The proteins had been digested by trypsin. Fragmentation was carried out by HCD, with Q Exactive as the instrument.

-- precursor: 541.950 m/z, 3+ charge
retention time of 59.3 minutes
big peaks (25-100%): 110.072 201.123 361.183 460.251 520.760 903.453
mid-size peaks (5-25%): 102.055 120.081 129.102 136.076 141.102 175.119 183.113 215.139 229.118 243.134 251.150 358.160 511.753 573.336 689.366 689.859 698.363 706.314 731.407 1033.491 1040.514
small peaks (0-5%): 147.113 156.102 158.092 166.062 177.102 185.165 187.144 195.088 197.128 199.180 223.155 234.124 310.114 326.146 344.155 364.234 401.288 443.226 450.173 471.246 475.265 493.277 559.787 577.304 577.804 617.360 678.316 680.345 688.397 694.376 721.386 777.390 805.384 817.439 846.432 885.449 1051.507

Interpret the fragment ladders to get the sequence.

For the precursor at m/z 541.950 in charge state 3+, the neutral mass is 1622.828 Da.

y series, reading in from the C-terminus, initial value water plus a proton (19.018):
y1 175.119: +156.101 = R
y? 361.183: +186.064 = a gap, perhaps W, or A + D, or E + G
y? 460.251: +99.068 = V
y? 573.336: +113.085 = L/I
y? 731.407: +158.071 = a gap, perhaps A + S, or G + T
y? 846.432: +115.025 = D
y? 903.453: +57.021 = G
y? 1040.514: +137.061 = H
Step from the final y ion to the whole peptide (MH+): 583.32 = a gap that this step does not resolve

The b series goes from the N-terminus, and its starting value is a proton (1.007):
b2 229.118: +228.111 = a gap, perhaps D + L/I, or E + V, or M + P
b3 358.160: +129.042 = E
b4 471.246: +113.086 = L/I
b6 721.386: +250.140 = a gap, perhaps H + L/I
b? 1051.507: +330.121 = a gap that this step does not resolve

Across the two ladders, b 471.246 to the complement of y 1040.514: 113.08 = L/I

These singly charged ions give only part of the sequence: [gap 228.111]ELLHGD[gap 158.071]LV[gap 186.064]R. Leu and Ile weigh the same, so both are written L.

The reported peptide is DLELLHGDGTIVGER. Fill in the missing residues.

Gap 228.111 -> DL (228.111)
Gap 158.071 -> GT (158.069)
Gap 186.064 -> GE (186.064)
The whole peptide comes to 1622.826 Da, against 1622.828 measured.

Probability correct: 99%
Fragment assignments:
175.12,y1
361.18,y3
460.25,y4
573.34,y5
731.41,y7
846.43,y8
903.45,y9
1040.51,y10
520.76,y10^2+
577.30,y11^2+
698.36,y13^2+
229.12,b2
358.16,b3
471.25,b4
721.39,b6
1051.51,b10
158.09,y1-17
344.16,y3-17
443.23,y4-17
885.45,y9-18
511.75,y10-18^2+
689.37,y13-18^2+
689.86,y13-17^2+
1033.49,b10-18
201.12,a2
187.14,internal TI-28
195.09,internal HG
197.13,internal TI-18
215.14,internal TI
223.16,internal LH-28
243.13,internal LE
251.15,internal LH
310.11,internal HGD
364.23,internal LLH
493.28,internal ELLH
102.06,imm E
110.07,imm H
577.80,y11^2+ 13C